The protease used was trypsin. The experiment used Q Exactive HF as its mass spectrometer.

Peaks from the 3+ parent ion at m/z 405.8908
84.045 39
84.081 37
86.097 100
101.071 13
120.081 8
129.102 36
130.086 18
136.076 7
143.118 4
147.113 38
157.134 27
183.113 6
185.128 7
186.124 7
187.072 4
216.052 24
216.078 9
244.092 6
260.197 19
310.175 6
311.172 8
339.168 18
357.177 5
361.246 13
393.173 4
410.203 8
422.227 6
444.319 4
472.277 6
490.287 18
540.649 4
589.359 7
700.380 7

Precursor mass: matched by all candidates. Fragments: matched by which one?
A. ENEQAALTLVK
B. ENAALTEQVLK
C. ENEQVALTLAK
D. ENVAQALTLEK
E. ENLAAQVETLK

E

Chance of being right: 0.99
Ion assignments: {"y_1": 147.113, "y_2": 260.197, "y_3": 361.246, "y_4": 490.287, "y_5": 589.359, "b_2": 244.092, "b_3": 357.177, "y_1-H2O": 129.102, "y_1-NH3": 130.086, "y_4-H2O": 472.277, "y_6-NH3": 700.380, "b_3-H2O": 339.168, "b_4-H2O": 410.203, "internal LA-CO": 157.134, "internal LA": 185.128, "imm E-H2O": 84.045, "imm K-NH3": 84.081, "imm L/I": 86.097, "imm Q": 101.071}